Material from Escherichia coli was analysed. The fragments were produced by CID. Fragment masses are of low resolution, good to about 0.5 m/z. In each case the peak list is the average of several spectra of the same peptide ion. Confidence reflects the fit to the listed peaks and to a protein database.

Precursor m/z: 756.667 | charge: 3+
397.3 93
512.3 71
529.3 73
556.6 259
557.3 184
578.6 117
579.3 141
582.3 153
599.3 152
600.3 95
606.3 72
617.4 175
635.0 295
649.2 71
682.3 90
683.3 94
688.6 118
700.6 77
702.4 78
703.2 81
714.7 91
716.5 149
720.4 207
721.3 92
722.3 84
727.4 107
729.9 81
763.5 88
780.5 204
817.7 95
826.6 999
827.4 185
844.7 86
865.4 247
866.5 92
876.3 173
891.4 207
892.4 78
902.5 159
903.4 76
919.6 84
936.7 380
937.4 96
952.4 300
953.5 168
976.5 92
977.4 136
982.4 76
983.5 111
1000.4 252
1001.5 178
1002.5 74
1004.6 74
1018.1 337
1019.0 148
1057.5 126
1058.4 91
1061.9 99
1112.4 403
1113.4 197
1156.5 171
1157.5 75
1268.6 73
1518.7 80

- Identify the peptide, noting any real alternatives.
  {"TSQNSVYGYGVC[Carbamidomethyl]SDPANAYSK": "99%"}

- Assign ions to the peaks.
  y3 397.3; b10++ 529.3; y10++ 556.6; y5 582.3; b6-H2O 599.3; y11++ 606.3; b6 617.4; y12++ 635.0; b13++ 702.4; y13++ 716.5; y15++ 826.6; y8 865.4; y8 M+1 866.5; y16++ 876.3; y17++ 919.6; b18++ 936.7; y9 952.4; y9 M+1 953.5; y18++ 976.5; b9-H2O 982.4; b9 1000.4; b9 M+1 1001.5; b19++ 1018.1; b10 1057.5; b10 M+1 1058.4; b20++ 1061.9; y10 1112.4; y10 M+1 1113.4; b11 1156.5; b11 M+1 1157.5; y12 1268.6; b14 1518.7

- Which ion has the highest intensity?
  Assignment for m/z 826.6: y15++, i.e. the last 15 residues (YGYGVCSDPANAYSK), charge 2+.